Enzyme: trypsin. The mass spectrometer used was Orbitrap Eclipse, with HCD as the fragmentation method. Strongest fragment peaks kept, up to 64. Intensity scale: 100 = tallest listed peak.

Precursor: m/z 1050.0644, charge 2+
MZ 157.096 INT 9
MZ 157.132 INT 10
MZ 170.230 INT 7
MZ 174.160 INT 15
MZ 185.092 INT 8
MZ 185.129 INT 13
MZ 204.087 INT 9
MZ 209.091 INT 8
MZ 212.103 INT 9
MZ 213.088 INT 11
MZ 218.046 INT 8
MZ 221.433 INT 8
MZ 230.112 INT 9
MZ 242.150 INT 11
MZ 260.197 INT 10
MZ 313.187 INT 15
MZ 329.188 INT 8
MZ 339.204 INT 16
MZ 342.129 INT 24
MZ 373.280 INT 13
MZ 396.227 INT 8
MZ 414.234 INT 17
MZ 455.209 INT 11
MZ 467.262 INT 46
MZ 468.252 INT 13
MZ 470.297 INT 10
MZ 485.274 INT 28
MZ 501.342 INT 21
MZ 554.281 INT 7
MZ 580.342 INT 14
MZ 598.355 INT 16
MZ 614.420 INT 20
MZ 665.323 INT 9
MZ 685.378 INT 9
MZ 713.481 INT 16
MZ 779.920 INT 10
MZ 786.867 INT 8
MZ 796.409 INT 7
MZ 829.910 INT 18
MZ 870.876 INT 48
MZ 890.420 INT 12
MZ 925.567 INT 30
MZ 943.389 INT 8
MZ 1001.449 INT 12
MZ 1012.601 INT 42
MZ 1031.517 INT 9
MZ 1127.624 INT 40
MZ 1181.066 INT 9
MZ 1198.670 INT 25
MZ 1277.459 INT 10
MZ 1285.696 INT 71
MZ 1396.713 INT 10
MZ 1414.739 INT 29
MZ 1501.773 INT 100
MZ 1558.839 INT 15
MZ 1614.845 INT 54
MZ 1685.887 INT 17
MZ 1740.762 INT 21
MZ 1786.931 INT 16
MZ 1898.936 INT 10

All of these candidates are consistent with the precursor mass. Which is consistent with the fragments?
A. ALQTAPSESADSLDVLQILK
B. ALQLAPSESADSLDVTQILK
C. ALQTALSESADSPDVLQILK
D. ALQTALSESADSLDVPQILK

Option C: ALQTALSESADSPDVLQILK.

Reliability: 0.99
Peak annotations: 1501.773 -> y14+, 1285.696 -> y12+, 1614.845 -> y15+, 467.262 -> b5-H2O+, 1012.601 -> y9+, 1127.624 -> y10+, 925.567 -> y8+, 1414.739 -> y13+, 485.274 -> b5+, 1198.670 -> y11+, 501.342 -> y4+, 614.420 -> y5+, 414.234 -> b4+, 1685.887 -> y16+, 598.355 -> b6+, 1786.931 -> y17+, 713.481 -> y6+, 313.187 -> b3+, 580.342 -> b6-H2O+, 373.280 -> y3+, 185.129 -> b2+, 468.252 -> b5-NH3+, 242.150 -> int LQ, 213.088 -> int PD, 260.197 -> y2+, 1396.713 -> y13-H2O+, 157.132 -> a2+, 157.096 -> int SP-CO, 685.378 -> b7+, 230.112 -> int QT, 212.103 -> int QT-H2O, 185.092 -> int SP, 396.227 -> b4-H2O+, 796.409 -> b8-H2O+